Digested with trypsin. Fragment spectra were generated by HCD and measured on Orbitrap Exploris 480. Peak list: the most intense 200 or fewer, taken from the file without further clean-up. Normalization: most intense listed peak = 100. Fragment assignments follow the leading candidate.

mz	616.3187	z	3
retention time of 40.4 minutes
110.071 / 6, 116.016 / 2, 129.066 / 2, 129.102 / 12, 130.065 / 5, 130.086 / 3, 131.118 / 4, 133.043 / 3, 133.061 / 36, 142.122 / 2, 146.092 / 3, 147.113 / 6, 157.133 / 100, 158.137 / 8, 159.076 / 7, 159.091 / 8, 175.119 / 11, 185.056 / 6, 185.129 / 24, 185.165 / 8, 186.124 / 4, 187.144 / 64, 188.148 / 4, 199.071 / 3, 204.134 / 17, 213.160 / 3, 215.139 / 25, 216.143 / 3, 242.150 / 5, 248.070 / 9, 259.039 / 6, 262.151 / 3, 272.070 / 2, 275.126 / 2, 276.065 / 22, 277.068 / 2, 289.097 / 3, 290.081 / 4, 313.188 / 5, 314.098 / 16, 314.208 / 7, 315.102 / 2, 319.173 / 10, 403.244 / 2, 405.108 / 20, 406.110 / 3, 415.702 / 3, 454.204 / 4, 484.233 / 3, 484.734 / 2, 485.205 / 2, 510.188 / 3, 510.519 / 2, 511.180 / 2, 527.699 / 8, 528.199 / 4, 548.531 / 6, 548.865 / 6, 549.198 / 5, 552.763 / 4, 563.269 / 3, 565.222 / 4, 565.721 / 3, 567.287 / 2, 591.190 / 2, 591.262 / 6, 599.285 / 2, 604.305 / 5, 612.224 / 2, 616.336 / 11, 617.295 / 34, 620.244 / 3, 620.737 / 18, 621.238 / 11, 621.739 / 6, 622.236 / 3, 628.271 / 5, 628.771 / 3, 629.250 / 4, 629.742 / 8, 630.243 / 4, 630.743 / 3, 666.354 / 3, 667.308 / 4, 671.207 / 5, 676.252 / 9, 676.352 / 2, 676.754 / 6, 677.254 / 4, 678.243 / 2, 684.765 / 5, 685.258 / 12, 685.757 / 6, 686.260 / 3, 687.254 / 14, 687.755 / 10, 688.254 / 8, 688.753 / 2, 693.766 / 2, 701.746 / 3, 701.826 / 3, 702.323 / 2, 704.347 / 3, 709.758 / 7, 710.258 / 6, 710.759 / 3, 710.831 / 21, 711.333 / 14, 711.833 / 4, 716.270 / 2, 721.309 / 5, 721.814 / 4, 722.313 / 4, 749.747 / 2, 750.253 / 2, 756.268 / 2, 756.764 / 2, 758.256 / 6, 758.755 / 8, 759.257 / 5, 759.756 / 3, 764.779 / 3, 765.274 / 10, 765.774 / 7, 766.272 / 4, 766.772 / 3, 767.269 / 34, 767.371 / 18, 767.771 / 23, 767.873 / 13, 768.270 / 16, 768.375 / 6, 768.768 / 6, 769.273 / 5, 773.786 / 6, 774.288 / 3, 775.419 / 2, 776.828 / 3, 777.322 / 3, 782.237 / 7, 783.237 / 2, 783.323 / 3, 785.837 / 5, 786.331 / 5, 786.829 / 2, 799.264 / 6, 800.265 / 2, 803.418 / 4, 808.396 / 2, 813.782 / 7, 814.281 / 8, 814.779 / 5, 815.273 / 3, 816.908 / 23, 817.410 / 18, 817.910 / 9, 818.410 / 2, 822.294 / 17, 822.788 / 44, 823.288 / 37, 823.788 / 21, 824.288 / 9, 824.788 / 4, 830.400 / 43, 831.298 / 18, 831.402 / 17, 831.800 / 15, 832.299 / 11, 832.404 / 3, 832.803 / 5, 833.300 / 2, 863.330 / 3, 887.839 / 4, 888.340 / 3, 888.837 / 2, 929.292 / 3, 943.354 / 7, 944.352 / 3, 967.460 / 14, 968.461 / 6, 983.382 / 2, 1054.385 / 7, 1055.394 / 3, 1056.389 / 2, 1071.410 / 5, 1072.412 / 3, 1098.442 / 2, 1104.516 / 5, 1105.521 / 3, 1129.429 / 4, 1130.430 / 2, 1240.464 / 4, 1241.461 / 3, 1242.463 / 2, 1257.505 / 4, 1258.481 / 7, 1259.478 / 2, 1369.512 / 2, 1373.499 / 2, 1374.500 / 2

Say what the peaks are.
175.119 (y1) | 604.305 (y5) | 830.400 (y7) | 415.702 (y7++) | 967.460 (y8) | 484.233 (y8++) | 1104.516 (y9) | 552.763 (y9++) | 710.831 (y12++) | 767.371 (y13++) | 816.908 (y14++) | 215.139 (b2) | 314.208 (b3) | 701.826 (y12-H2O++) | 808.396 (y14-NH3++) | 187.144 (a2) | 454.204 (internal STQH) | 110.071 (immonium H) | 188.148 (a2 M+1) | 216.143 (b2 M+1) | 484.734 (y8++ M+1) | 702.323 (y12-H2O++ M+1) | 711.333 (y12++ M+1) | 711.833 (y12++ M+2) | 767.873 (y13++ M+1) | 768.375 (y13++ M+2) | 817.410 (y14++ M+1) | 817.910 (y14++ M+2) | 818.410 (y14++ M+3) | 831.402 (y7 M+1) | 832.404 (y7 M+2) | 968.461 (y8 M+1) | 1105.521 (y9 M+1)

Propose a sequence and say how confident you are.
- TIVISTQHHPEATQER - confident, 99%

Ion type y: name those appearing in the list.
y1, y5, y7, y8, y9, y12, y13 and y14.

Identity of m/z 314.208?
The ion at m/z 314.208 is b3, corresponding to the first 3 residues (TIV), charge 1+.

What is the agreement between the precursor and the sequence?
+0.5 ppm, based on a calculated m/z of 616.3184.

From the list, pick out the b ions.
b2 and b3.